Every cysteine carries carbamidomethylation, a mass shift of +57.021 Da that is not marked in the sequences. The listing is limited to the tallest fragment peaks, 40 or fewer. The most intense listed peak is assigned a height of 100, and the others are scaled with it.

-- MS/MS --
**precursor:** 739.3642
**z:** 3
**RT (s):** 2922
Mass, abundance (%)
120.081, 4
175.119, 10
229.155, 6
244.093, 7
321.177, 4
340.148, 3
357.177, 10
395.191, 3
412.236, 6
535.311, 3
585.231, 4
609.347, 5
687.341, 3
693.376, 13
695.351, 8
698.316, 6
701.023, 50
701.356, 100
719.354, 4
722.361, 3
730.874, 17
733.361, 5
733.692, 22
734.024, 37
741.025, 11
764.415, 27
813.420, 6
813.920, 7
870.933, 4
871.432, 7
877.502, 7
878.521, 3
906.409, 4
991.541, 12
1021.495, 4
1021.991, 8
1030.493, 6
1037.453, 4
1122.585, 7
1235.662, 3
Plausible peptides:
1) DGFRDFPAMVQELHQGGRR, probable
Modified residues: none
Elemental formula: C95H146N32O28S
Calculated monoisotopic mass: 2215.0705 Da
Precursor error: +0.1 ppm
Intensity explained: 65%
Bond coverage: 7 of 18
Protein match: Lysosomal alpha-glucosidase (GAA, P10253)
Species: Homo sapiens
Measured neutral mass: 2215.071 Da
Stretches of unproven order: G2-R4, F6-A8, V10-E12, L13-R18
Fragment assignments: 175.119 -> y1, 412.236 -> y7^2, 813.420 -> y14^2, 870.933 -> y15^2, 701.023 -> y18^3, 906.409 -> b8, 1037.453 -> b9, 1021.495 -> b18^2, 730.874 -> y13-H2O^2, 733.361 -> parent-H2O^3, 733.692 -> parent-NH3^3, 120.081 -> imm(F), 701.356 -> y18^3 isotope, 734.024 -> parent-NH3^3 isotope, 813.920 -> y14^2 isotope, 871.432 -> y15^2 isotope, 1021.991 -> b18^2 isotope

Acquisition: Sample: Homo sapiens. Digestion protease: trypsin. Ion dissociation was performed by HCD.